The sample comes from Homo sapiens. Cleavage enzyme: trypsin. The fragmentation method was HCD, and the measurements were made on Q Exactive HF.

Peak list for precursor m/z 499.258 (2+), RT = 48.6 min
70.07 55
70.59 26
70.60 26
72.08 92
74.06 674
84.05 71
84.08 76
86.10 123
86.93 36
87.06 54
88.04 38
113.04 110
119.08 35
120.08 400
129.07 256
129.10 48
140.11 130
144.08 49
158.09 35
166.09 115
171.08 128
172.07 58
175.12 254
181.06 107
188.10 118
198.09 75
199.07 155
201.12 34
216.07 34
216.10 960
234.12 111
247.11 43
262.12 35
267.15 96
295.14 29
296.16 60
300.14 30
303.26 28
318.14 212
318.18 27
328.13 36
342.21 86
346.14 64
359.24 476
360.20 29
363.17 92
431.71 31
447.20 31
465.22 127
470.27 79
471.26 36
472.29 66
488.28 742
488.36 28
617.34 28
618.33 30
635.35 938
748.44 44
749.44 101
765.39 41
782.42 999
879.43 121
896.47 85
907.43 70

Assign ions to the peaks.
74.06: a1, 84.05: imm. E-H2O, 87.06: imm. N, 120.08: imm. F, 158.09: y1-NH3, 175.12: y1, 188.10: a2, 198.09: b2-H2O, 199.07: b2-NH3, 216.10: b2, 234.12: int(NF-CO), 262.12: int(NF), 267.15: int(FF-CO), 295.14: int(FF), 318.18: y4++, 342.21: y2-NH3, 346.14: b3-NH3, 359.24: y2, 363.17: b3, 470.27: y3-H2O, 471.26: y3-NH3, 488.28: y3, 617.34: y4-H2O, 618.33: y4-NH3, 635.35: y4, 765.39: y5-NH3, 782.42: y5, 879.43: y6-NH3, 896.47: y6

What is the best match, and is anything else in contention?
  TNFFEK[Propionyl]R | highly likely, 90%

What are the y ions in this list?
y1, y2, y3, y4, y5 and y6.

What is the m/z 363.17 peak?
m/z 363.17 is b3: the first 3 residues (TNF), charge 1+.

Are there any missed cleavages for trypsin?
No missed cleavages.

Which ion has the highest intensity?
You are looking at y5 at m/z 782.42, which corresponds to the last 5 residues (FFEKR), charge 1+.